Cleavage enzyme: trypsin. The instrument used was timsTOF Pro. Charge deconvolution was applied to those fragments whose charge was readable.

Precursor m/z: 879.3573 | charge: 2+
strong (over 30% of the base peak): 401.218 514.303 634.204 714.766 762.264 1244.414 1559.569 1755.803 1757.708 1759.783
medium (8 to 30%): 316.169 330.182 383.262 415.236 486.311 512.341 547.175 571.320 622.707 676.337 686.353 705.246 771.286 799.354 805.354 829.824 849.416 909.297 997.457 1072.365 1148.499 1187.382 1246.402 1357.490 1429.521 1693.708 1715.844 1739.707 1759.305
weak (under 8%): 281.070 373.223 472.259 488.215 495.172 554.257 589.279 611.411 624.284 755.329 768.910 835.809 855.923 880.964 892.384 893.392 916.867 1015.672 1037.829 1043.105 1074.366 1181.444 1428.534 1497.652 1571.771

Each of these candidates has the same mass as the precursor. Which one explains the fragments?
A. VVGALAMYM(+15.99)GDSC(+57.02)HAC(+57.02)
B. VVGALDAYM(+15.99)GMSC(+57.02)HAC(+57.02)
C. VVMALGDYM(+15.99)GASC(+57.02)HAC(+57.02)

C = VVMALGDYM(+15.99)GASC(+57.02)HAC(+57.02).

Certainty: very high
Marked peaks:
y4	547.175
y5 +S	634.204
y6 +A	705.246
y7 +G	762.264
y8 +M(+15.99)	909.297
y9 +Y	1072.365
y10 +D	1187.382
y11 +G	1244.414
y11++	622.707
y12 +L	1357.490
y13 +A	1428.534
y13++	714.766
y14 +M	1559.569
y15++ +V	829.824
b3 +VVM	330.182
b4 +A	401.218
b5 +L	514.303
b6 +G	571.320
b7 +D	686.353
b8 +Y	849.416
y14-H2O++	771.286
a4	373.223
a5	486.311
parent	1757.708
int MAL	316.169
int VMAL	415.236